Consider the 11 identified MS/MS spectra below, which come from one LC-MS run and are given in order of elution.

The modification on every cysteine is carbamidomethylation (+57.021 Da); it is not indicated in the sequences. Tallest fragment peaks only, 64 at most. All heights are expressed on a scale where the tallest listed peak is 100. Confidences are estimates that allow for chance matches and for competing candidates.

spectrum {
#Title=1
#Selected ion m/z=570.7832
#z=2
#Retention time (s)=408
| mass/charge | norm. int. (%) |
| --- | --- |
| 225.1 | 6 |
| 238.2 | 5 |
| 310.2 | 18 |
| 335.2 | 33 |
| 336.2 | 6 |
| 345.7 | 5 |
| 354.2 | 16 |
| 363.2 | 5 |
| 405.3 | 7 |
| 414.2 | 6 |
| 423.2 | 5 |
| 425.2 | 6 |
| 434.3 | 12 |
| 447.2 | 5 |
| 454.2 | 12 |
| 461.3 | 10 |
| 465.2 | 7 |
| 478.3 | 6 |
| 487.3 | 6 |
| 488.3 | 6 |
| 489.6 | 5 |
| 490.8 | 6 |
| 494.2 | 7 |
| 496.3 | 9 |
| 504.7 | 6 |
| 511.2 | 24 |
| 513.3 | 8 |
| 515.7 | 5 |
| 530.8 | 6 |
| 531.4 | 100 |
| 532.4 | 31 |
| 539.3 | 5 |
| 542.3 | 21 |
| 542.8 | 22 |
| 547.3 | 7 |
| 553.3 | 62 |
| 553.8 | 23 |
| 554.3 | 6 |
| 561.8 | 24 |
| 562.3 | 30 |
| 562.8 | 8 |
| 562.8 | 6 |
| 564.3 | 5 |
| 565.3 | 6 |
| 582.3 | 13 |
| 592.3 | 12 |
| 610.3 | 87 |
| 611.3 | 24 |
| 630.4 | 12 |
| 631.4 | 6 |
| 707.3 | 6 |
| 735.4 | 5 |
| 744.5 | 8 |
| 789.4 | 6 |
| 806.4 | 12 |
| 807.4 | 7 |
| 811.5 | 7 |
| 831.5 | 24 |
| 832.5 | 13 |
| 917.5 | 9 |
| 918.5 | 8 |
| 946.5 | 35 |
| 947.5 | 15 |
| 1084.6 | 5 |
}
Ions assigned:
y3	335.2
y4	434.3
y5	531.4
y6	630.4
y7	744.5
y8	831.5
y9	946.5
y10^2+	542.3
b3	310.2
b5	511.2
b6	610.3
b7	707.3
b7^2+	354.2
b8	806.4
y5-H2O	513.3
b5-NH3	494.2
b6-H2O	592.3
b8-NH3	789.4
a6	582.3
precursor-H2O^2+	561.8
y5 iso1	532.4
b6 iso1	611.3
y6 iso1	631.4
b8 iso1	807.4
y8 iso1	832.5
y9 iso1	947.5
Top hit: GHDSNVPVSTK (very high)
Precursor error: -4.6 ppm
Explained intensity: 62%
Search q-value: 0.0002
Protein match: Uncharacterized protein YHR202W (YHR202W, P38887)
Measured neutral mass: 1139.552 Da
Residues the ladder does not order: S9-K11

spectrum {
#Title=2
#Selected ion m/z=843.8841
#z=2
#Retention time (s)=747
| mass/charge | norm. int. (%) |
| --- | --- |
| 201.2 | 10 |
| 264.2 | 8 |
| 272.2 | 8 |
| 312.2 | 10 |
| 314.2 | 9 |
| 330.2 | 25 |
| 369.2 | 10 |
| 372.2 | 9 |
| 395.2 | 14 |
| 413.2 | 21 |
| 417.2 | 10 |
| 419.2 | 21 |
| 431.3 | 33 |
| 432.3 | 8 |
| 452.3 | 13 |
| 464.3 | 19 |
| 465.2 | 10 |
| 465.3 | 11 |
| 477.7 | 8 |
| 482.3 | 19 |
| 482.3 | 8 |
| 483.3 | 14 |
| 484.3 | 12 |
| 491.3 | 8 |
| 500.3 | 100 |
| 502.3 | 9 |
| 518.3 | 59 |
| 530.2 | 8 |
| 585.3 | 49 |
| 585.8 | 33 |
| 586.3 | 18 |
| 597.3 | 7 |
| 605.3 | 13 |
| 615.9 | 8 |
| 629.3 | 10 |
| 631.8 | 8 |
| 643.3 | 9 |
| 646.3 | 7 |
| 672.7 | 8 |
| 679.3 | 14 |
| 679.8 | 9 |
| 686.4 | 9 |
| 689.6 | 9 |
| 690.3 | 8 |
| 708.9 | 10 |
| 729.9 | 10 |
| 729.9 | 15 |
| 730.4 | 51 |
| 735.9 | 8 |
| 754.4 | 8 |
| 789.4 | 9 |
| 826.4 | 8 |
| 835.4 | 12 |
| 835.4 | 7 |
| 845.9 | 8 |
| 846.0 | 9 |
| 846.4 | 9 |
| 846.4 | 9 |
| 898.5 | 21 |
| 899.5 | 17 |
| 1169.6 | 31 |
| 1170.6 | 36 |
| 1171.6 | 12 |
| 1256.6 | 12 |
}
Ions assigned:
y3	452.3
y5	686.4
y7	898.5
y10	1169.6
y10^2+	585.3
y11	1256.6
y12^2+	679.3
y13^2+	729.9
b3	330.2
b4	431.3
b5	518.3
b8	789.4
b3-H2O	312.2
b4-H2O	413.2
b5-H2O	500.3
b6-H2O	597.3
a2	201.2
b4 iso1	432.3
Top hit: EVTTSPSSPDSFNYR (very high)
Precursor error: +0.2 ppm
Explained intensity: 44%
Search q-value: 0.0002
Protein match: F-actin-capping protein subunit beta (CAP2, P13517)
Measured neutral mass: 1685.754 Da
Residues the ladder does not order: E1-V2, P6-S8, P9-D10, S11-F12, N13-R15

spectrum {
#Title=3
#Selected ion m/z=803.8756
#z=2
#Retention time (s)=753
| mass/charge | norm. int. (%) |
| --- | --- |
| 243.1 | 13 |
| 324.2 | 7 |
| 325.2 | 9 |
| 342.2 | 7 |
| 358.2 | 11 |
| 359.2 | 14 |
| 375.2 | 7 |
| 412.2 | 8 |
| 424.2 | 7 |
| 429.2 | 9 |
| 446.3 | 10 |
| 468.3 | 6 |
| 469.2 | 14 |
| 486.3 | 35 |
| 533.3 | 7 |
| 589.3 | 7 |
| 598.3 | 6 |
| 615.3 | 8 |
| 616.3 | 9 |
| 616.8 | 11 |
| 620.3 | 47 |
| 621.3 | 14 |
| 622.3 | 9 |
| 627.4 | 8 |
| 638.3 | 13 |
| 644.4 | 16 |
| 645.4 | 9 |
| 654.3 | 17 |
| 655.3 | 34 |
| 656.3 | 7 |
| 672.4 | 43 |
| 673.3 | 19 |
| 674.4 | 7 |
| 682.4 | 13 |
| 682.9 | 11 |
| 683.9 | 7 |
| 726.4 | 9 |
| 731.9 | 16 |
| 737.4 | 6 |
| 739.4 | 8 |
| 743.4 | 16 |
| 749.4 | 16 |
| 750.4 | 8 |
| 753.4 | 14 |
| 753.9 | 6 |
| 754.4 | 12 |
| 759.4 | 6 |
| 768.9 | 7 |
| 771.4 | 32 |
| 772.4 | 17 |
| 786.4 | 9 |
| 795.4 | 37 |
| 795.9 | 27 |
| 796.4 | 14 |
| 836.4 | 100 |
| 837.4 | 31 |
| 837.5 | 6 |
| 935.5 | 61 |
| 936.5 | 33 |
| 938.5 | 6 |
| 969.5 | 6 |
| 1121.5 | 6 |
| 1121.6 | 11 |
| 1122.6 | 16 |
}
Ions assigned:
y3	359.2
y4	446.3
y5	533.3
y6	620.3
y7	749.4
y7^2+	375.2
y8	836.4
y9	935.5
y10	1121.6
y12^2+	682.4
y13^2+	731.9
b4	358.2
b5	486.3
b6	672.4
b7	771.4
y3-NH3	342.2
y4-NH3	429.2
b5-NH3	469.2
b6-H2O	654.3
b6-NH3	655.3
b7-H2O	753.4
b9-H2O	969.5
a6	644.4
a7	743.4
y6 iso1	621.3
b6-NH3 iso1	656.3
b6 iso1	673.3
y7 iso1	750.4
b7 iso1	772.4
y8 iso1	837.4
y9 iso1	936.5
Top hit: GSVNQWVSESSSSPR (very high)
Precursor error: -1.0 ppm
Explained intensity: 68%
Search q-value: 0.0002
Protein match: Protein PET10 (PET10, P36139)
Measured neutral mass: 1605.737 Da
Residues the ladder does not order: G1-S2, S13-R15

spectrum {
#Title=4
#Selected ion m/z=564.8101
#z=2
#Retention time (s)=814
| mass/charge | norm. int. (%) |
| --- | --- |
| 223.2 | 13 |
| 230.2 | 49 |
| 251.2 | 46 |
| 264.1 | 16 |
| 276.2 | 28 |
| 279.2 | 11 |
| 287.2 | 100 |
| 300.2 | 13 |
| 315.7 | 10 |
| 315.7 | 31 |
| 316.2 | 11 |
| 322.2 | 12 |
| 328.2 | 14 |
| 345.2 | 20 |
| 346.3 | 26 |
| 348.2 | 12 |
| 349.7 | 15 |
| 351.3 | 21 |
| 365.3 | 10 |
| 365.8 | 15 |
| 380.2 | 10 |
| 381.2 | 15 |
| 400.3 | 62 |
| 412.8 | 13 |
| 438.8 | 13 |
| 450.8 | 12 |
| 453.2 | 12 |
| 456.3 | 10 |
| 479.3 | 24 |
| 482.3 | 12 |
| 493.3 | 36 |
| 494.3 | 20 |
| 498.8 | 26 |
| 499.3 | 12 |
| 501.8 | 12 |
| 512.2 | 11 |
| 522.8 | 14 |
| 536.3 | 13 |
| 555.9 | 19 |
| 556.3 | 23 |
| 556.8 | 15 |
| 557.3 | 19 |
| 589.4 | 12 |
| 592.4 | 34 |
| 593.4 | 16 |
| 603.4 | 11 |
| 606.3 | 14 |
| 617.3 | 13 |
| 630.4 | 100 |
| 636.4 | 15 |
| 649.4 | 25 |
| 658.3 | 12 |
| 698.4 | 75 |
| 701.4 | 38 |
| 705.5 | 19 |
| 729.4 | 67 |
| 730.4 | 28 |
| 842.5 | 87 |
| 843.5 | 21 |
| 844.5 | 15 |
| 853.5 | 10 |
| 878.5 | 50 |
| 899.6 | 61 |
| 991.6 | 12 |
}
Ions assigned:
y2	230.2
y3	287.2
y4	400.3
y5	499.3
y6	636.4
y8	878.5
y9	991.6
b2	251.2
b4	493.3
b5	630.4
b5^2+	315.7
b6	729.4
b7	842.5
b8	899.6
y5-NH3	482.3
b3-H2O	346.3
a2	223.2
precursor-H2O^2+	555.9
b6 iso1	730.4
b7 iso1	843.5
Top hit: HLIEHVLGPN (very high)
Precursor error: -2.7 ppm
Explained intensity: 53%
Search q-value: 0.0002
Protein match: Metal resistance protein YCF1 (YCF1, P39109)
Measured neutral mass: 1127.606 Da
Residues the ladder does not order: I3-E4, P9-N10

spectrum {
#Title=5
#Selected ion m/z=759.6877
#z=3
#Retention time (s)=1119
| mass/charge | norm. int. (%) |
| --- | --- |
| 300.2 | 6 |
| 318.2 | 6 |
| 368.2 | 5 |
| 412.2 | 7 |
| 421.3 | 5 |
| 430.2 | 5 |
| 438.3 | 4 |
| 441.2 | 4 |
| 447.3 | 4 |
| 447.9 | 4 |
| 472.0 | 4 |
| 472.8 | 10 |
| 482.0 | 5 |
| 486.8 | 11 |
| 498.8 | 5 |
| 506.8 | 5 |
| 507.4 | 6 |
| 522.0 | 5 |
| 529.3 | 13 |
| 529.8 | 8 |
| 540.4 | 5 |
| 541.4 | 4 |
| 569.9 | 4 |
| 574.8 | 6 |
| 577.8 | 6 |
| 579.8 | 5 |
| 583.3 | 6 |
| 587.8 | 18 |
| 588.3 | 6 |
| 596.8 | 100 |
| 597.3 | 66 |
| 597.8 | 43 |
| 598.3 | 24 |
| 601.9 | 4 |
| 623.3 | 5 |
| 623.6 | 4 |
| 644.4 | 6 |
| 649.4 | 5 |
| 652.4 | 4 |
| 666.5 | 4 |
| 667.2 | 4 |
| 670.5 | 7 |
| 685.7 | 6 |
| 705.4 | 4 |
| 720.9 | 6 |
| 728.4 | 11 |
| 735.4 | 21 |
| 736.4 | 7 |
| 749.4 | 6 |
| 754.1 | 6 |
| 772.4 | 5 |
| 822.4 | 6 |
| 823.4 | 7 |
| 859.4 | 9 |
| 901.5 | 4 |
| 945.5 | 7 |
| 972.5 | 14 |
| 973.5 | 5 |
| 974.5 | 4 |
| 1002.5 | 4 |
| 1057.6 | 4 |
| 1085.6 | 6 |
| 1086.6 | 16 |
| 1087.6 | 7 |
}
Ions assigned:
y3	421.3
y5	735.4
y6	822.4
y10^2+	596.8
b6	583.3
b8	859.4
b9	972.5
b9^2+	486.8
b10	1085.6
b14^2+	728.4
y10-H2O^2+	587.8
y5 iso1	736.4
b9 iso1	973.5
Top hit: ASSAEHEFLIPDSASWQM[Oxidation]VR (very high)
Precursor error: -5.2 ppm
Explained intensity: 35%
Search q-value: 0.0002
Protein match: Putative Xaa-Pro aminopeptidase FRA1 (FRA1, Q07825)
Measured neutral mass: 2276.041 Da
Residues the ladder does not order: A1-H6, E7-F8, P11-A14, W16-Q17, M18-R20

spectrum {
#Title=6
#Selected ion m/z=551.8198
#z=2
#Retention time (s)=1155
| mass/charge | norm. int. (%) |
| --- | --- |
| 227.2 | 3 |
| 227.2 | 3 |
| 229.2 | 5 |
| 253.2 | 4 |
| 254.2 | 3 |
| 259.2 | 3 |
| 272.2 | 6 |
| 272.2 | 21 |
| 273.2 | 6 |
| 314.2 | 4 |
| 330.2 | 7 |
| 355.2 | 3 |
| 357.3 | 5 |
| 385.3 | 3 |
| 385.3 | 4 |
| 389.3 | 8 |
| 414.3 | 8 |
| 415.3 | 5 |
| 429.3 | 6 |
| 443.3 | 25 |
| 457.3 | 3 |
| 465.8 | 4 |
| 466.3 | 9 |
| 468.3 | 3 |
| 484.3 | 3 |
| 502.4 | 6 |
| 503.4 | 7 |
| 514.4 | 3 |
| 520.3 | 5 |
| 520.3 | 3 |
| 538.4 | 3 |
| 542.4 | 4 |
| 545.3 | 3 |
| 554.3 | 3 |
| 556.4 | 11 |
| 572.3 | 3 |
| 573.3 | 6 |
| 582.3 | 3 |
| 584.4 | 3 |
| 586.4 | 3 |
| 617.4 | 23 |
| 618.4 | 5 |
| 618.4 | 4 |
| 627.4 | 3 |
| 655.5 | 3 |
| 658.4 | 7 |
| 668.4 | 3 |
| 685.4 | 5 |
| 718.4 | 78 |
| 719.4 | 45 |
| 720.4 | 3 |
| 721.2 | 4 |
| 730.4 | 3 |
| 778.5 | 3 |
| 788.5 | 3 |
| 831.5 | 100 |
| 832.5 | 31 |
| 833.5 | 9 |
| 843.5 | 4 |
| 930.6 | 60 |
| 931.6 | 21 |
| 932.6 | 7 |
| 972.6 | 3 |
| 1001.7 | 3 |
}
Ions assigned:
y3	389.3
y4	502.4
y5	617.4
y6	718.4
y7	831.5
y8	930.6
y8^2+	465.8
y9	1001.7
b3	272.2
b4	385.3
y2-NH3	259.2
y4-H2O	484.3
b5-H2O	468.3
a4	357.3
a6	573.3
y5 iso1	618.4
y6 iso1	719.4
y7 iso1	832.5
y8 iso1	931.6
Top hit: TAVITDLLEK (very high)
Precursor error: -2.8 ppm
Explained intensity: 66%
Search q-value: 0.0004
Protein match: Calcium channel YVC1 (YVC1, Q12324)
Measured neutral mass: 1101.625 Da
Residues the ladder does not order: L8-K10

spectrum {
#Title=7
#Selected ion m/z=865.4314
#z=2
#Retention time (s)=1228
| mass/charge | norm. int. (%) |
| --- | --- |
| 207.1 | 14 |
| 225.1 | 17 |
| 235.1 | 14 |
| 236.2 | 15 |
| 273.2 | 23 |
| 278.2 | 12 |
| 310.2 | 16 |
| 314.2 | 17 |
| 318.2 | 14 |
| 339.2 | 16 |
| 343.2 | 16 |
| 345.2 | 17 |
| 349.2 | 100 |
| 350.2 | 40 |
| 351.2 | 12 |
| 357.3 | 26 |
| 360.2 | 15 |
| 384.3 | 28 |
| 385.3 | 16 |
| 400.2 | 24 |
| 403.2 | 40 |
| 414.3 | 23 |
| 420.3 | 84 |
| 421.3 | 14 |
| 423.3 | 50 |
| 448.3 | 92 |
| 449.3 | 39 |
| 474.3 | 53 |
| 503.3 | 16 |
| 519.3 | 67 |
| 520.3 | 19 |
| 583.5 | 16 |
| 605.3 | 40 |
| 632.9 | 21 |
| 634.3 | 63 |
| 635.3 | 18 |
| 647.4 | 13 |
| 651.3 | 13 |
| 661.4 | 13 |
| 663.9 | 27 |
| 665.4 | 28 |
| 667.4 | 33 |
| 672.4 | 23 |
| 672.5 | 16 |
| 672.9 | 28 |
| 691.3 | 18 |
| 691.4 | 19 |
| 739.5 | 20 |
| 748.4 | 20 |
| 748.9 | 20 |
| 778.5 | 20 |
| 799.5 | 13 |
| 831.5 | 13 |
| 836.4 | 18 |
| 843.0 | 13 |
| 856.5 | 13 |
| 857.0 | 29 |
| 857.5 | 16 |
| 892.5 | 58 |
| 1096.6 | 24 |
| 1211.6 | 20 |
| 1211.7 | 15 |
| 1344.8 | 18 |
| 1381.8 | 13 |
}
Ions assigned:
y2	310.2
y3	423.3
y5	665.4
y6	778.5
y7	892.5
y9	1096.6
y10	1211.6
y12	1381.8
y13^2+	748.4
b2	235.1
b3	349.2
b4	448.3
b5	519.3
b6	634.3
b7	691.3
y5-H2O	647.4
a2	207.1
a4	420.3
precursor-H2O^2+	856.5
b5 iso1	520.3
b6 iso1	635.3
Top hit: AYNVADGFNLNQLYK (very high)
Precursor error: +0.6 ppm
Explained intensity: 45%
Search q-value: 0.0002
Protein match: Sporulation protein RMD8 (RMD8, P43620)
Measured neutral mass: 1728.848 Da
Residues the ladder does not order: A1-Y2, N11-Q12, Y14-K15

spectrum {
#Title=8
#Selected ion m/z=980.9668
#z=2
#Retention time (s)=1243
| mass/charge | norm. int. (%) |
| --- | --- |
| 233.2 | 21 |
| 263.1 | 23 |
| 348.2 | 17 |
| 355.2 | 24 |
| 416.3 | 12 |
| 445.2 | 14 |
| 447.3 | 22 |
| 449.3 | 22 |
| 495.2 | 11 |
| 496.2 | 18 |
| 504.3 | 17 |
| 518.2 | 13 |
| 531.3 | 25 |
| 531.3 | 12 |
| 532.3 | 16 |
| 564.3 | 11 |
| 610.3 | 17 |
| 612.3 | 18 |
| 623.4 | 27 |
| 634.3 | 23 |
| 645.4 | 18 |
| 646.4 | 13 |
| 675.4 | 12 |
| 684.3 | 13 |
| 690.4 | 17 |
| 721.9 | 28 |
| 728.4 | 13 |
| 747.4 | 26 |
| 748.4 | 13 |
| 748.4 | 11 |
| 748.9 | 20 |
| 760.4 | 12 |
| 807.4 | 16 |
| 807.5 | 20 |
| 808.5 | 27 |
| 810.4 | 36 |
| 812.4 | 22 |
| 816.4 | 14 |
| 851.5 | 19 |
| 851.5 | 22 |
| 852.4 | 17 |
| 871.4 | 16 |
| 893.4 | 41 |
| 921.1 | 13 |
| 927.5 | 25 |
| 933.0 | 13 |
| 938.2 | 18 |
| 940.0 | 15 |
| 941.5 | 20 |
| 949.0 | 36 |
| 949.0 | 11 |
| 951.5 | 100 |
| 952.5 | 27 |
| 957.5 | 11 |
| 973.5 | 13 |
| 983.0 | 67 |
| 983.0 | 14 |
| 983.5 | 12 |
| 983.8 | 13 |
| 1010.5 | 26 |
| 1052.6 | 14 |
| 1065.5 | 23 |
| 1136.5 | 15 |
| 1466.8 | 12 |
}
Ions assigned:
y4	416.3
y5	531.3
y7	807.5
y9	951.5
y14	1466.8
b3	348.2
b4	495.2
b5	610.3
b7	810.4
b9	1010.5
b8-H2O	893.4
b11-H2O	1136.5
a2	233.2
y9 iso1	952.5
Top hit: PYSM[Oxidation]DSLTVGSYLDLAGR (high)
Precursor error: -2.9 ppm
Explained intensity: 29%
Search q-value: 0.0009
Protein match: Endopolyphosphatase (PPN1, Q04119)
Measured neutral mass: 1959.919 Da
Residues the ladder does not order: P1-S3, S6-L7, T8-V9, G10-S11, Y12-L13, L15-R18

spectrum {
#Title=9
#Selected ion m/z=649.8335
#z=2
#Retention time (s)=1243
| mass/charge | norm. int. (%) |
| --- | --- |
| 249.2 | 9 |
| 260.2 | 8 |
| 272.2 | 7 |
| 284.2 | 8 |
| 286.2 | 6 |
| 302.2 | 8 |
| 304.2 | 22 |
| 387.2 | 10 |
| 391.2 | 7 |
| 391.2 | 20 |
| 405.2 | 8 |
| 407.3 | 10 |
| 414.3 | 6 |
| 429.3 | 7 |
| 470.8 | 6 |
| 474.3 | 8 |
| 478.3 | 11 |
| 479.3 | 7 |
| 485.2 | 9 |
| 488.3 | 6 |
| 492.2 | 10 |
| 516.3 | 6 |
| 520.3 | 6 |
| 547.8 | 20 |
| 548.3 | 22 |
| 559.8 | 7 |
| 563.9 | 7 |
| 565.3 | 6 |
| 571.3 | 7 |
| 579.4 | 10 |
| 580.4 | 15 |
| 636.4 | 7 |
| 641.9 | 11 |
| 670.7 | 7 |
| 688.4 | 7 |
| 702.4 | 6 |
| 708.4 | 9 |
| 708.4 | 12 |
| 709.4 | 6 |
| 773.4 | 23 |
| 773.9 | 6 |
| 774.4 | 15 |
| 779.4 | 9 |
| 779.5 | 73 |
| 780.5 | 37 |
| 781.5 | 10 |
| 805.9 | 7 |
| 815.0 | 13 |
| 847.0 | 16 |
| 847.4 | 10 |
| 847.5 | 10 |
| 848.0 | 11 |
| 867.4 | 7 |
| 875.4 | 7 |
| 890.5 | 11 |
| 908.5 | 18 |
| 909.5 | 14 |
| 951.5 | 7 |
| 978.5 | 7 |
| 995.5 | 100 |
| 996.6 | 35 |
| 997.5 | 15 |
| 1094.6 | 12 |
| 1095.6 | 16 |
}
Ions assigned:
y3	407.3
y4	478.3
y5	579.4
y6	708.4
y7	779.5
y8	908.5
y9	995.5
y10	1094.6
y10^2+	547.8
b3	304.2
b4	391.2
b5	520.3
y8-H2O	890.5
y9-NH3	978.5
b3-H2O	286.2
b7-H2O	702.4
b9-NH3	875.4
a5	492.2
y6 iso1	709.4
y7 iso1	780.5
y9 iso1	996.6
Top hit: GFVSEAETALFK (very high)
Precursor error: -2.3 ppm
Explained intensity: 51%
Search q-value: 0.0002
Protein match: Probable metabolite transport protein YBR241C (YBR241C, P38142)
Measured neutral mass: 1297.652 Da
Residues the ladder does not order: G1-F2, L10-K12

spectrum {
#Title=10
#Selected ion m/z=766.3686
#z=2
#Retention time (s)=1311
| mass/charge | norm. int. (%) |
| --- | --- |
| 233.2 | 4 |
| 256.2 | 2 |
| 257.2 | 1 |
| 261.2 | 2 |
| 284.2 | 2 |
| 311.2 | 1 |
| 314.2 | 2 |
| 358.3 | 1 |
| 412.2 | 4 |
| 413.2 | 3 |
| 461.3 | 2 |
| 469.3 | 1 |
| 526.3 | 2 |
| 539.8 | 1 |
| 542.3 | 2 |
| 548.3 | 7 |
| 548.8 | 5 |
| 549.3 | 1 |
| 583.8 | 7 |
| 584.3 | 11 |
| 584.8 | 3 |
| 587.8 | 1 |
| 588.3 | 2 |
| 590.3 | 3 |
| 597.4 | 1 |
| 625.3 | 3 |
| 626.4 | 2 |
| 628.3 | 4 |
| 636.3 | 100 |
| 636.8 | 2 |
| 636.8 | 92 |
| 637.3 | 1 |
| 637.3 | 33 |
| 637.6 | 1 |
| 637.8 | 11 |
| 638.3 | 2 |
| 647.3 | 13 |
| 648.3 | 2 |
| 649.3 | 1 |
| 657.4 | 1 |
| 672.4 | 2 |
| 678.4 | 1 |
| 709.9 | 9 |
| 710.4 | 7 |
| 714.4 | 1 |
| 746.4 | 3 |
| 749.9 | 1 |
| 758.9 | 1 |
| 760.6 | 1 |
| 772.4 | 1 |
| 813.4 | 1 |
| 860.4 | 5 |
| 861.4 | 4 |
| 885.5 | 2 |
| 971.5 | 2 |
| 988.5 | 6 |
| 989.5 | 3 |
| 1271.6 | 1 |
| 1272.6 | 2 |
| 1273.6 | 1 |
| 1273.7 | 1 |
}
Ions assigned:
y3	314.2
y4	461.3
y5	590.3
y6	647.3
y7	746.4
y8	860.4
y9	988.5
y11^2+	636.3
y12^2+	709.9
b2	261.2
b7	885.5
y9-NH3	971.5
b4-H2O	526.3
a2	233.2
y6 iso1	648.3
y9 iso1	989.5
Top hit: LFPWQNVGEFHAS (very high)
Precursor error: -1.9 ppm
Explained intensity: 40%
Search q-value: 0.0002
Protein match: Tricalbin-3 (TCB3, Q03640)
Measured neutral mass: 1530.723 Da
Residues the ladder does not order: P3-W4, H11-S13

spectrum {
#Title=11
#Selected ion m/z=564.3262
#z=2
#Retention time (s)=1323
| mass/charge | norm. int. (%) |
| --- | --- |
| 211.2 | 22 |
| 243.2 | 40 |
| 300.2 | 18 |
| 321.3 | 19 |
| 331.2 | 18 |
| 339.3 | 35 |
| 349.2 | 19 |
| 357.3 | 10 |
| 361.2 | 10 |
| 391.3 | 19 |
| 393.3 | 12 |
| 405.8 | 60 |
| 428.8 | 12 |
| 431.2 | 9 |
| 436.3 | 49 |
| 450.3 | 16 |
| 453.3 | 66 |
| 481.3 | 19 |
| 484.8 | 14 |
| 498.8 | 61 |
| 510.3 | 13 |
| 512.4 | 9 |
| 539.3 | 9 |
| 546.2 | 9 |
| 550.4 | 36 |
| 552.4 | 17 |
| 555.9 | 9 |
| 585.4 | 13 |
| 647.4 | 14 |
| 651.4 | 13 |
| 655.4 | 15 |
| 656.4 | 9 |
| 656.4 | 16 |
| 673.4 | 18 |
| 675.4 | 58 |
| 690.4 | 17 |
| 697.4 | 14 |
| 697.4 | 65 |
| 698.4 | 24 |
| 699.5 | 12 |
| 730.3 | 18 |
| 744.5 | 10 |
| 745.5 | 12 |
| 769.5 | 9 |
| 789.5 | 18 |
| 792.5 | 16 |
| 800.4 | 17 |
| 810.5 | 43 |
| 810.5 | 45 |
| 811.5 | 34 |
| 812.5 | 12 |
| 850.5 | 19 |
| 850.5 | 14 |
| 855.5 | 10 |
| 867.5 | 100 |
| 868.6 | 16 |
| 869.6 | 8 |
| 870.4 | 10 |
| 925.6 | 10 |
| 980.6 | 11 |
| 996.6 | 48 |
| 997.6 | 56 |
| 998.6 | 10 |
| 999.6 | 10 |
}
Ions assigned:
y4	431.2
y6	675.4
y7	789.5
y9	999.6
b3	339.3
b4	453.3
b5	550.4
b6	697.4
b7	810.5
b7^2+	405.8
b8	867.5
b9	996.6
b9^2+	498.8
y2-H2O	243.2
y3-H2O	300.2
b3-H2O	321.3
b4-NH3	436.3
b7-H2O	792.5
b8-NH3	850.5
b6 iso1	698.4
b8 iso1	868.6
Top hit: KPLNPFLGEL (very high)
Precursor error: -0.7 ppm
Explained intensity: 55%
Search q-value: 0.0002
Protein match: Oxysterol-binding protein homolog 4 (KES1, P35844)
Measured neutral mass: 1126.638 Da
Residues the ladder does not order: P2-L3

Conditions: The sample is from Saccharomyces cerevisiae. Sample conditions: strain: BY4741; material: isolated vacuoles; genotype: wild type; time: stationary phase. For digestion, trypsin was used. Fragment m/z values are accurate only to about 0.5.